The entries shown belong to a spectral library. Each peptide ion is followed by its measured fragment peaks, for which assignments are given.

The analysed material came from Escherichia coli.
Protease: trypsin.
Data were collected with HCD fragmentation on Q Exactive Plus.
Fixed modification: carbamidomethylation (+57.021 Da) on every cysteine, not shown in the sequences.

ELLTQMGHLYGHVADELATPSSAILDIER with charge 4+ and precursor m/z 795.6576
225.123	5	b2-H2O
230.114	4	int TQ
236.103	15	?
243.134	20	b2
254.114	17	int PSS-H2O
272.124	5	int PSS
296.160	4	?
304.161	9	y2
315.167	4	?
325.151	15	?
338.208	5	b3-H2O
343.161	13	int PSSA
356.218	5	b3
417.246	31	y3
424.255	4	?
439.254	6	b4-H2O
449.750	6	y8-H2O++
452.250	5	?
456.245	9	int PSSAI
466.238	5	?
501.756	4	?
530.242	4	?
532.273	63	y4
541.797	5	y10-H2O++
550.802	64	y10++
567.314	4	b5-H2O
569.329	4	int PSSAIL
597.782	5	?
598.281	8	?
598.782	12	?
599.284	25	?
601.324	10	y11++
627.387	7	?
645.356	100	y5
681.836	4	b12-H2O++
688.343	4	?
690.841	10	b12++
716.365	4	b6
720.339	4	?
731.365	5	b13-H2O++
740.371	11	b13++
758.442	69	y6
766.374	4	?
767.388	5	?
775.896	6	b14++
776.870	6	?
777.370	8	?
824.399	4	b15-H2O++
824.900	6	b15-NH3++
829.483	31	y7
830.498	7	?
831.392	4	?
832.395	4	?
833.404	22	b15++
876.427	4	?
884.434	5	?
888.923	22	b16-H2O++
897.927	58	b16++
910.451	7	b8
916.508	46	y8
918.503	7	?
931.474	6	?
933.457	4	?
940.474	10	?
945.464	14	b17-H2O++
954.469	43	b17++
967.519	4	?
980.985	8	b18-H2O++
981.484	13	b18-NH3++
985.519	4	?
989.987	53	b18++
999.498	4	?
1000.496	7	?
1001.496	8	?
1002.492	10	?
1003.539	44	y9
1013.520	8	?
1018.504	7	?
1022.492	6	?
1023.515	8	?
1031.505	43	b19-H2O++
1040.513	35	b19++
1064.569	5	?
1082.587	10	y10-H2O
1083.566	4	y10-NH3
1098.501	4	?
1099.507	5	?
1100.595	77	y10
1167.556	5	b22-NH3++
1186.603	8	?
1194.557	8	?
1195.563	15	?
1196.558	19	?
1197.559	26	?
1198.564	30	?
1202.587	11	b23-H2O++
1268.596	6	?
1270.603	8	?
1380.674	5	b12
1479.737	5	b13
Confidence: 0.99

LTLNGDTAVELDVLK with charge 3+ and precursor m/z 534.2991
120.081	89	?
129.102	41	y1-H2O
130.086	18	y1-NH3
136.076	30	?
142.122	16	?
143.118	13	?
147.113	31	y1
148.061	29	?
157.133	13	?
159.076	5	?
159.113	50	?
169.133	15	?
171.113	6	?
172.071	4	?
173.092	6	?
173.128	34	?
175.119	24	?
183.113	7	?
185.128	5	?
185.165	32	?
187.071	16	?
187.108	25	?
187.144	34	a2
193.097	13	?
197.128	17	b2-H2O
199.181	5	?
200.140	6	?
201.087	5	?
201.123	67	?
213.160	6	?
215.103	4	?
215.139	29	b2
219.149	7	?
221.085	7	?
221.128	6	?
228.134	6	?
229.119	16	?
233.164	8	?
243.133	7	?
248.160	5	?
249.123	4	?
258.146	5	?
260.197	35	y2
263.087	16	?
272.162	17	int TAV
306.159	24	?
310.210	4	b3-H2O
316.116	4	?
328.187	12	int LDV
334.125	26	?
338.183	4	?
340.151	14	int ELD-H2O
358.162	7	int ELD
359.266	20	y3
361.183	5	?
379.209	21	?
387.189	14	?
408.246	5	y7++
411.226	7	?
440.217	4	?
457.232	8	int VELD
474.290	20	y4
478.279	18	?
511.274	4	?
545.280	5	?
546.276	5	?
546.787	5	?
562.323	4	?
565.314	6	?
570.317	5	?
587.378	45	y5
591.363	17	?
602.327	13	?
603.829	7	?
614.316	8	b6
630.323	6	?
638.276	5	?
655.304	5	?
662.407	25	?
663.398	4	?
668.254	4	?
675.857	12	?
677.364	15	?
680.326	5	?
681.348	5	?
697.355	15	b7-H2O
698.417	6	y6-H2O
699.405	4	?
708.401	6	?
715.364	8	b7
716.419	100	y6
751.376	6	?
768.390	14	b8-H2O
786.403	8	b8
815.485	49	y7
847.397	5	?
858.526	29	?
871.362	4	?
886.531	8	y8
1125.582	5	?
Confidence: 0.99